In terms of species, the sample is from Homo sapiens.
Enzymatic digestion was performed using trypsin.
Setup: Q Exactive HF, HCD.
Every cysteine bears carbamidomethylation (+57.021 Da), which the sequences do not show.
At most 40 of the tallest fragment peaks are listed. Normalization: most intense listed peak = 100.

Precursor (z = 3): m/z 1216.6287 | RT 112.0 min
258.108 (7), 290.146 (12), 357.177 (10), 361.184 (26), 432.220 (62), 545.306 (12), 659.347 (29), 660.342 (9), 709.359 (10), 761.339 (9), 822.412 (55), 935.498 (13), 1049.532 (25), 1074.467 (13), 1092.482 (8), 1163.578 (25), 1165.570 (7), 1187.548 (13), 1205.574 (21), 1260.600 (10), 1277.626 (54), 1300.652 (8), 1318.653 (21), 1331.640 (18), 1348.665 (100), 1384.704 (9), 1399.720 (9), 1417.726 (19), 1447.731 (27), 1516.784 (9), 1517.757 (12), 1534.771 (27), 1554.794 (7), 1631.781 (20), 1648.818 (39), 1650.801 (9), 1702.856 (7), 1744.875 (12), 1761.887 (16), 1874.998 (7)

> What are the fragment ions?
[(290.146, "y2 +DR"), (361.184, "y3 +A"), (432.220, "y4 +A"), (545.306, "y5 +I"), (659.347, "y6 +N"), (822.412, "y7 +Y"), (935.498, "y8 +I"), (1049.532, "y9 +N"), (1163.578, "y10 +N"), (1277.626, "y11 +N"), (1348.665, "y12 +A"), (1447.731, "y13 +V"), (1534.771, "y14 +S"), (1648.818, "y15 +N"), (1761.887, "y16 +L"), (1874.998, "y17 +L"), (761.339, "b7"), (1092.482, "b10 +TTE"), (1205.574, "b11 +L"), (1318.653, "b12 +L"), (1417.726, "b13 +V"), (1516.784, "b14 +V"), (1260.600, "y11-NH3"), (1331.640, "y12-NH3"), (1631.781, "y15-NH3"), (1744.875, "y16-NH3"), (1074.467, "b10-H2O"), (1187.548, "b11-H2O"), (1300.652, "b12-H2O"), (1399.720, "b13-H2O"), (258.108, "internal EQ"), (357.177, "internal VEQ")]

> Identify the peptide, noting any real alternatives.
ALSTSDWTTELLVVEQLLNSVANNNIYNIAADR, 0.99

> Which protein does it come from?
Unhealthy ribosome biogenesis protein 2 homolog (URB2, Q14146), residues 347 to 379.

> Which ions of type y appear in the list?
y2, y3, y4, y5, y6, y7, y8, y9, y10, y11, y12, y13, y14, y15, y16 and y17.

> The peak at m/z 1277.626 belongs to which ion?
The ion observed at m/z 1277.626 is y11. It represents the last 11 residues (NNNIYNIAADR), charge 1+.

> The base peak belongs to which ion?
What appears at m/z 1348.665 is y12, namely the last 12 residues (ANNNIYNIAADR), charge 1+.